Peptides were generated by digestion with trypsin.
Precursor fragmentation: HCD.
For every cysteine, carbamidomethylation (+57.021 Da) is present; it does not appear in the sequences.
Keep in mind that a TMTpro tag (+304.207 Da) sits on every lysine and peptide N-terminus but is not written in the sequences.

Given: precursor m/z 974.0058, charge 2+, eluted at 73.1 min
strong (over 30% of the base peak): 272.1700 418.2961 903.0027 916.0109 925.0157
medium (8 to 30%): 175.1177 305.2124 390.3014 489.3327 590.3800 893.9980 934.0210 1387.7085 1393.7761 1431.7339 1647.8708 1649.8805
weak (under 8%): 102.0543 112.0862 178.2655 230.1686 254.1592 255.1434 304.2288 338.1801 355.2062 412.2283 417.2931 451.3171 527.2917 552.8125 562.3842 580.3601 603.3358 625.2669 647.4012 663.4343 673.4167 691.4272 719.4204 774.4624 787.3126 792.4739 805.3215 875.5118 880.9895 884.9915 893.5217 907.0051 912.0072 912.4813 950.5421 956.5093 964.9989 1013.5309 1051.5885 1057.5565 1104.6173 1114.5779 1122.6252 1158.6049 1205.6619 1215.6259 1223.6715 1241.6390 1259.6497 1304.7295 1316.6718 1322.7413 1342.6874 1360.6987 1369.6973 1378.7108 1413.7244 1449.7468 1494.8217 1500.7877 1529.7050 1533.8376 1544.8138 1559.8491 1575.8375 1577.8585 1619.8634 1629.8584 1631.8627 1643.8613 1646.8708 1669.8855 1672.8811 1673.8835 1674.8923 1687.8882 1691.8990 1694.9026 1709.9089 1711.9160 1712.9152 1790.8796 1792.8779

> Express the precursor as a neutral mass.
The neutral mass is 1945.997 Da, from (m/z − 1.00728) × 2.

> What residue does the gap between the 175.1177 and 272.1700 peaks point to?
A residue mass of 97.0528, that of proline (P), matches the observed gap of 97.0523.

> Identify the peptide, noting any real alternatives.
{"IATTTTGTATVATT[+79.9663]PR": "99%"}

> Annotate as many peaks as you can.
| m/z | ion |
|---|---|
| 175.1177 | y1 |
| 272.1700 | y2 |
| 625.2669 | y5 |
| 1529.7050 | y15 |
| 418.2961 | b1 |
| 489.3327 | b2 |
| 590.3800 | b3 |
| 691.4272 | b4 |
| 792.4739 | b5 |
| 893.5217 | b6 |
| 950.5421 | b7 |
| 1051.5885 | b8 |
| 1122.6252 | b9 |
| 1223.6715 | b10 |
| 1322.7413 | b11 |
| 1393.7761 | b12 |
| 1494.8217 | b13 |
| 254.1592 | y2-H2O |
| 255.1434 | y2-NH3 |
| 355.2062 | y3-H3PO4 |
| 527.2917 | y5-H3PO4 |
| 956.5093 | y10-H3PO4 |
| 1057.5565 | y11-H3PO4 |
| 1158.6049 | y12-H3PO4 |
| 1259.6497 | y13-H3PO4 |
| 1360.6987 | y14-H3PO4 |
| 1431.7339 | y15-H3PO4 |
| 673.4167 | b4-H2O |
| 774.4624 | b5-H2O |
| 875.5118 | b6-H2O |
| 1104.6173 | b9-H2O |
| 1205.6619 | b10-H2O |
| 1304.7295 | b11-H2O |
| 1577.8585 | b14-H3PO4 |
| 390.3014 | a1 |
| 562.3842 | a3 |
| 663.4343 | a4 |
| 925.0157 | precursor-H3PO4++ |
| 964.9989 | precursor-H2O++ |
| 112.0862 | immonium R-NH3 |
| 305.2124 | cleaved tag |

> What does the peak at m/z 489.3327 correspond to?
The ion observed at m/z 489.3327 is b2. It represents the first 2 residues (IA), charge 1+.

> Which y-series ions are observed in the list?
y1, y2, y5 and y15.

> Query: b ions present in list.
b1, b2, b3, b4, b5, b6, b7, b8, b9, b10, b11, b12 and b13.